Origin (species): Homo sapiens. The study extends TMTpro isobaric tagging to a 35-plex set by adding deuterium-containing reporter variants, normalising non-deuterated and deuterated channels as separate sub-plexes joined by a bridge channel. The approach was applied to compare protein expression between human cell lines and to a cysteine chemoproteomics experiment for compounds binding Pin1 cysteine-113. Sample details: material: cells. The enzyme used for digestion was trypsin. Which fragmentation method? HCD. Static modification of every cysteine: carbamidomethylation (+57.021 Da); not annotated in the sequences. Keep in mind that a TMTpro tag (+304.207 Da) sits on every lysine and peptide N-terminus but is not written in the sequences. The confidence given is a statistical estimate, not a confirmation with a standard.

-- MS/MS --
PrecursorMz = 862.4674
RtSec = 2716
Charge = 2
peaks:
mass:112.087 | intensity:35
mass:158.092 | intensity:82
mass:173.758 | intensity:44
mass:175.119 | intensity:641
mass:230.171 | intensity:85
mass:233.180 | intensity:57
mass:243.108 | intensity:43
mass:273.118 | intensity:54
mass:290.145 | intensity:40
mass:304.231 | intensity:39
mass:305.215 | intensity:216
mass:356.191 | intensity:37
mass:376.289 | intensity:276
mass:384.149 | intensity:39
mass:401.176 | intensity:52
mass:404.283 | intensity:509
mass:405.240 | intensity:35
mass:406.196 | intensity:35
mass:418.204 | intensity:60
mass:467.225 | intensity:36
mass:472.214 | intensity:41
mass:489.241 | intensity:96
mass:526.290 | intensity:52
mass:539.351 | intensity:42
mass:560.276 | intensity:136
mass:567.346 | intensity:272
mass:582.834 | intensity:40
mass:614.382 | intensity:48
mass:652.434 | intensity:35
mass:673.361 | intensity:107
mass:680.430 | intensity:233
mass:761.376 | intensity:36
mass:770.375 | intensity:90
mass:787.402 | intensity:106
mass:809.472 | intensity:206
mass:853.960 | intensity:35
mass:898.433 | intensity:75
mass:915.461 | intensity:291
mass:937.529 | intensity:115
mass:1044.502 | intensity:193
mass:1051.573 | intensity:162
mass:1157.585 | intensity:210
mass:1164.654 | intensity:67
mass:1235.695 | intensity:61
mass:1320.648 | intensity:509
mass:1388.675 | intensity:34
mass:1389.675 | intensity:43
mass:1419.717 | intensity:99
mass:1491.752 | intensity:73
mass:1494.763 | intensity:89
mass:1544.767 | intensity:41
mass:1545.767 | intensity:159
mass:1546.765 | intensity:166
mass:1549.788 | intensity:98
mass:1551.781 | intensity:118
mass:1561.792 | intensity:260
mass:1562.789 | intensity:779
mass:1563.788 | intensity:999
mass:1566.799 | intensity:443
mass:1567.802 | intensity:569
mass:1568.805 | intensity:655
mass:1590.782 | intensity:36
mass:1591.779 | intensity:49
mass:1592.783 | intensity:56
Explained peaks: 175.119 [y1], 290.145 [y2], 418.204 [y3], 489.241 [y4], 560.276 [y5], 673.361 [y6], 787.402 [y7], 915.461 [y8], 1044.502 [y9], 1157.585 [y10], 1320.648 [y11], 404.283 [b1], 567.346 [b2], 680.430 [b3], 809.472 [b4], 937.529 [b5], 1051.573 [b6], 1164.654 [b7], 1235.695 [b8], 158.092 [y1-NH3], 273.118 [y2-NH3], 401.176 [y3-NH3], 472.214 [y4-NH3], 770.375 [y7-NH3], 898.433 [y8-NH3], 376.289 [a1], 539.351 [a2], 652.434 [a3], 853.960 [parent-NH3 2+], 243.108 [QN internal], 356.191 [QNL internal], 406.196 [YLE internal], 112.087 [imm. R-NH3], 305.215 [intact tag]
Call: VYLEQNLAAQDR
P(correct): 99%
Modified residues: only the fixed ones
Chemical formula: C69[13C]7H123N19[15N]2O24
Monoisotopic mass: 1722.9225 Da
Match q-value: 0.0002
Protein: Tyrosine-protein phosphatase non-receptor type 23 (PTPN23, Q9H3S7)
Protein positions: 614-625
Protein's organism: Homo sapiens
Order taken from the database: none